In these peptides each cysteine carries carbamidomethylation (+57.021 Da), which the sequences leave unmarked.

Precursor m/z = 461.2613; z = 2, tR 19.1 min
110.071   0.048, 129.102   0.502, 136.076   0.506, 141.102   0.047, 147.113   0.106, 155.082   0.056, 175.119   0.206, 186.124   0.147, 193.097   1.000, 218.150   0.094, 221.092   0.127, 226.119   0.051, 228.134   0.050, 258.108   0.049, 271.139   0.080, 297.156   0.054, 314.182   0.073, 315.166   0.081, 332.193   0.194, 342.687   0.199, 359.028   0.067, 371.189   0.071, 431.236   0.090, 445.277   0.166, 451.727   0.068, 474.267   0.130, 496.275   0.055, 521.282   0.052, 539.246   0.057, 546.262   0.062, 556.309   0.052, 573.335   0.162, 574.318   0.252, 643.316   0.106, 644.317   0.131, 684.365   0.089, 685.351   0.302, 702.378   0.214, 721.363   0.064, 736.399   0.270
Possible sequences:
1) GKYVIADR - 99%
Calculated mass: 920.5080 Da; Mass error: +0.1 ppm; Species: Phaffia rhodozyma; Stretches of unproven order: G1-K2, I5-D7
Fragment annotation:
110.071   0.048 [?], 129.102   0.502 [?], 136.076   0.506 [Y immonium], 141.102   0.047 [?], 147.113   0.106 [?], 155.082   0.056 [?], 175.119   0.206 [y1], 186.124   0.147 [b2], 193.097   1.000 [?], 218.150   0.094 [?], 221.092   0.127 [?], 226.119   0.051 [?], 228.134   0.050 [?], 258.108   0.049 [?], 271.139   0.080 [?], 297.156   0.054 [?], 314.182   0.073 [?], 315.166   0.081 [?], 332.193   0.194 [?], 342.687   0.199 [?], 359.028   0.067 [?], 371.189   0.071 [?], 431.236   0.090 [?], 445.277   0.166 [?], 451.727   0.068 [?], 474.267   0.130 [y4], 496.275   0.055 [?], 521.282   0.052 [?], 539.246   0.057 [?], 546.262   0.062 [?], 556.309   0.052 [y5-17], 573.335   0.162 [y5], 574.318   0.252 [?], 643.316   0.106 [?], 644.317   0.131 [?], 684.365   0.089 [?], 685.351   0.302 [?], 702.378   0.214 [?], 721.363   0.064 [?], 736.399   0.270 [y6]
Looks chimeric with: GYQEINAK (2+, m/z 461.73): y1 147.113, y2 218.150, b2 221.092, y3 332.193, y4 445.277, y5 574.318, y6 702.378

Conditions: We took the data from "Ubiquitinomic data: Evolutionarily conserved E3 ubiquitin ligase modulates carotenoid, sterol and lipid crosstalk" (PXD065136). This sample is of Phaffia rhodozyma origin. Experimental condition: strain: CBS 6938; material: cells; time: 12 h culture; extract: K-ε-GG ubiquitin remnant peptide enrichment. Digest: trypsin. The fragmentation method was HCD, and the measurements were made on Q Exactive HF-X.